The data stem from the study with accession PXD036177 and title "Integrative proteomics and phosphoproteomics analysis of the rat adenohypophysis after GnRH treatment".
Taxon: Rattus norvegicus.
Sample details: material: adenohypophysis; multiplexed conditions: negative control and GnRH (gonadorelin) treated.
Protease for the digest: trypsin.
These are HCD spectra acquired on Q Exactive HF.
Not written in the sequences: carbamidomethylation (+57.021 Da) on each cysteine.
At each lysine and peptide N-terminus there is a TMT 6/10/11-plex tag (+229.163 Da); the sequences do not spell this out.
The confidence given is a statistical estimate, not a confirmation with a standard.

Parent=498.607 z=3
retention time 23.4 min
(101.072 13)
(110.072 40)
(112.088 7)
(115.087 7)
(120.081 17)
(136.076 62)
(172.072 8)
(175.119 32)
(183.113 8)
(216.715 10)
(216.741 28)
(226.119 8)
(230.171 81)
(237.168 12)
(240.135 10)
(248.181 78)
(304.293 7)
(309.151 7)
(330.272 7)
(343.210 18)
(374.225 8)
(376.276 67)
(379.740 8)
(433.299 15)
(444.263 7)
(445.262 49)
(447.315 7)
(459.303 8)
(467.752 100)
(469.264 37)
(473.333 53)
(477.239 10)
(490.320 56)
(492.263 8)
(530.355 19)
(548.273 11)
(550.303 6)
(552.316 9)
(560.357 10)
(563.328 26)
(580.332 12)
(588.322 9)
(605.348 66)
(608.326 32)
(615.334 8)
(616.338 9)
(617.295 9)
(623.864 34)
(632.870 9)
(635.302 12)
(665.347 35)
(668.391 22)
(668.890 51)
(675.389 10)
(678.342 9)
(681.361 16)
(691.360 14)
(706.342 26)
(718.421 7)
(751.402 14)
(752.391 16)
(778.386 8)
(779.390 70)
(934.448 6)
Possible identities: {"SCASALDSPK": "99%"}
Intensity explained: 21%
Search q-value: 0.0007
Protein's organism: Rattus norvegicus
Annotated peaks:
intact tag: 230.171
y1: 376.276
y2: 473.333
b5: 706.342
y2(2+): 237.168
b4: 635.302
b3: 548.273
y3: 560.357
y4: 675.389
b2: 477.239
b4-H2O: 617.295
a5: 678.342
b7: 934.448